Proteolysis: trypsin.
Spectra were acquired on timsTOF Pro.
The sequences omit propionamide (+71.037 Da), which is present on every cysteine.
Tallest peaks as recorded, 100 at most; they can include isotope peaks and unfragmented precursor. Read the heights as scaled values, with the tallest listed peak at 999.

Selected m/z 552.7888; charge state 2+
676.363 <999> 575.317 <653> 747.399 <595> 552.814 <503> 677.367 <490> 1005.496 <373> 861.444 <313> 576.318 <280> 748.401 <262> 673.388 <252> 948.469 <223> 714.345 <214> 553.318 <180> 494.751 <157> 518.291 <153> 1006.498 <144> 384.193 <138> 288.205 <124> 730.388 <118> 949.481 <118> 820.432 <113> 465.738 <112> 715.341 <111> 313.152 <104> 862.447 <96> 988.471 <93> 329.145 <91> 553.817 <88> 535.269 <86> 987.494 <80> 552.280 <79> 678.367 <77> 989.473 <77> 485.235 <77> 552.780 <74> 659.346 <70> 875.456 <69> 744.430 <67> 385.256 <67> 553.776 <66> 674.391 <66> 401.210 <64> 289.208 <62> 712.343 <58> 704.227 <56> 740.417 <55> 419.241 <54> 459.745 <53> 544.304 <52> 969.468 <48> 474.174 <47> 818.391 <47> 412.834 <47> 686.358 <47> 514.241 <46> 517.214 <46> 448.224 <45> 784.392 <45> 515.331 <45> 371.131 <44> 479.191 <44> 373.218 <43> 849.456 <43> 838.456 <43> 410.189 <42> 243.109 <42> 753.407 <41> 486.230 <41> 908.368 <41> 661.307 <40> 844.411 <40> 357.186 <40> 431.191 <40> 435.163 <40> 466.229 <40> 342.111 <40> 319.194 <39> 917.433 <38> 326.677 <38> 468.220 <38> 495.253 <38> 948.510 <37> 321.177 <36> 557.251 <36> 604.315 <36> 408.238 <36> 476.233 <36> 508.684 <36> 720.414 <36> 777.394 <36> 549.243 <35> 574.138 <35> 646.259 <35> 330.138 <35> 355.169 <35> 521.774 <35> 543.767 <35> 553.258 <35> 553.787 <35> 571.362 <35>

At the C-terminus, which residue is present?
Arginine [R].

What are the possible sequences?
VGSNATGTELR (prob. 0.99)

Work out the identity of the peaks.
y2 = 288.205; y4 = 518.291; y5 = 575.317; y6 = 676.363; y7 = 747.399; y8 = 861.444; y9 = 948.469; y10 = 1005.496; y6-NH3 = 659.346; y7-NH3 = 730.388; y8-NH3 = 844.411; y9-H2O^2 = 465.738; y9-NH3^2 = 466.229; y10-H2O = 987.494; y10-NH3 = 988.471; y5 13C = 576.318; y6 13C = 677.367; y6 13C2 = 678.367; y7 13C = 748.401; y8 13C = 862.447; y10-NH3 13C = 989.473; y10 13C = 1006.498

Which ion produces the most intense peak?
m/z 676.363 is y6: the last 6 residues (TGTELR), charge 1+.

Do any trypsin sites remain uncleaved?
No missed sites.